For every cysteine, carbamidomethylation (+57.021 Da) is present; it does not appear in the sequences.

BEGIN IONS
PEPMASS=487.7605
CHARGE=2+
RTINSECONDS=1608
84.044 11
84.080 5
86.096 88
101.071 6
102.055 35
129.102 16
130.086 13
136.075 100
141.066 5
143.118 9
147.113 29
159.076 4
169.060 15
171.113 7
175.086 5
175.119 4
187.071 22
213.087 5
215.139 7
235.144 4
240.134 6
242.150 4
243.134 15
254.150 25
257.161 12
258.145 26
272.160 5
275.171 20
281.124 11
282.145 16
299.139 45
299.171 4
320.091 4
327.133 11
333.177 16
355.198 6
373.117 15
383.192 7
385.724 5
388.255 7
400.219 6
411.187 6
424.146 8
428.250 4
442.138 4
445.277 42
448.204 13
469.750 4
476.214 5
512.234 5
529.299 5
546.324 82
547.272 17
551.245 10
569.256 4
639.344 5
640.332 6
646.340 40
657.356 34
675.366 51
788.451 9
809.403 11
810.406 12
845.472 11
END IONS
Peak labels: {"imm E-H2O": 84.044, "imm K-NH3": 84.080, "imm L/I": 86.096, "imm Q": 101.071, "a1": 102.055, "y1-H2O": 129.102, "y1-NH3": 130.086, "int GL-CO": 143.118, "y1": 147.113, "a2": 159.076, "b2-H2O": 169.060, "int GL": 171.113, "b2": 187.071, "int LE-CO": 215.139, "int LQ": 242.150, "int LE": 243.134, "y2-H2O": 257.161, "y2-NH3": 258.145, "a3": 272.160, "y2": 275.171, "b3-H2O": 282.145, "int GLQ": 299.171, "y7-H2O 2+": 385.724, "y3": 388.255, "int TGLQ": 400.219, "b4-H2O": 411.187, "y4-NH3": 428.250, "y4": 445.277, "b5-H2O": 512.234, "y5-NH3": 529.299, "y5": 546.324, "b6-H2O": 569.256, "y6-H2O": 657.356, "y6": 675.366, "y7": 788.451, "b8-H2O": 810.406, "y8": 845.472}
Sequence: EGLETGLQK
P(correct): 99%
Mods: none | Matched intensity: 62% | Backbone bonds with an ion: 8 of 8 | Neutral mass: 973.506 Da | Order not shown by the fragments: none
Probable second peptide in the scan: YYVVDGEK/2 at m/z 486.74, with b2 327.133, y3 333.177, y4 448.204, y5 547.272, y6 646.340, y7 809.403

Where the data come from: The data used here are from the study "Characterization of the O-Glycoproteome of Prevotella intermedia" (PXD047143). The sample was obtained from Prevotella intermedia ATCC 25611 = DSM 20706. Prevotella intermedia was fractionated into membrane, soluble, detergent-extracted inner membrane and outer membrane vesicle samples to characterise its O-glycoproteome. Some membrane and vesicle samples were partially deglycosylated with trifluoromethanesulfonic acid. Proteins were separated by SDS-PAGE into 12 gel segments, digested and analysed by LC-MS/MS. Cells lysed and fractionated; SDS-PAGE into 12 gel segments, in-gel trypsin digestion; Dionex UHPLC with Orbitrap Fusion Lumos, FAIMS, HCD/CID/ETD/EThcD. Experimental condition: strain: ATCC 25611. Protease used: trypsin. Recorded on Orbitrap Fusion Lumos.